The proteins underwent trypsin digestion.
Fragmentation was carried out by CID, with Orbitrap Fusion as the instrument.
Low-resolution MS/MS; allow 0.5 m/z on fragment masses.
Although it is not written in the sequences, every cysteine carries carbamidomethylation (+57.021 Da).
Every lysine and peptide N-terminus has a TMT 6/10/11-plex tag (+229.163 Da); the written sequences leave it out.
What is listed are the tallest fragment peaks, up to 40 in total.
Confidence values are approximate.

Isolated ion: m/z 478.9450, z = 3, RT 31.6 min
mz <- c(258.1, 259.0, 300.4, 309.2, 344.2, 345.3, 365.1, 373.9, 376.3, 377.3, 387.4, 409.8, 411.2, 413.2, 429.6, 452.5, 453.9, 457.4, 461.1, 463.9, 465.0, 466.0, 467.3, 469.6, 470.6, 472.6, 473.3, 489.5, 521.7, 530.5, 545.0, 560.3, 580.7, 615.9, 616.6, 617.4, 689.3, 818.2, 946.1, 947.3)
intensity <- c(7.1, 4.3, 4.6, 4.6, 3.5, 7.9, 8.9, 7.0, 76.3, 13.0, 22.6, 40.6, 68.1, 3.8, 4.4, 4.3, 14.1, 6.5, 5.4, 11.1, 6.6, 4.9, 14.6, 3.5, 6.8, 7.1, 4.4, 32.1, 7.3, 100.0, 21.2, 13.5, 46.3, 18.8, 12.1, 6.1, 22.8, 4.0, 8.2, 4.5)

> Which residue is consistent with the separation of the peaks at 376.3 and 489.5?
For a gap of 113.2, the match is leucine or isoleucine (L/I), with residue mass 113.1.

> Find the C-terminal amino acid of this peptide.
Lysine, K.

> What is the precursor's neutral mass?
With 1.00728 as the proton mass, (m/z − 1.00728) × 3 = 1433.813 Da.

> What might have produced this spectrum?
SGSVEEQLK
Assignment confidence: 99%

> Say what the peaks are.
y3++ 309.2; b5++ 345.3; y4-H2O++ or y4-NH3++ 365.1; y4++ 373.9; y1 376.3; y1 isotope 377.3; b6++ 409.8; b3 461.1; y2 489.5; b8++ 530.5; b4 560.3; b5 689.3; b6 818.2

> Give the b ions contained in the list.
b3, b4, b5, b6 and b8.

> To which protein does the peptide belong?
NAD(P)H oxidoreductase RTN4IP1, mitochondrial (RTN4IP1, Q8WWV3), residues 257 to 265.

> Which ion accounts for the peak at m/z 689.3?
m/z 689.3, ion b5, the first 5 residues (SGSVE), charge 1+.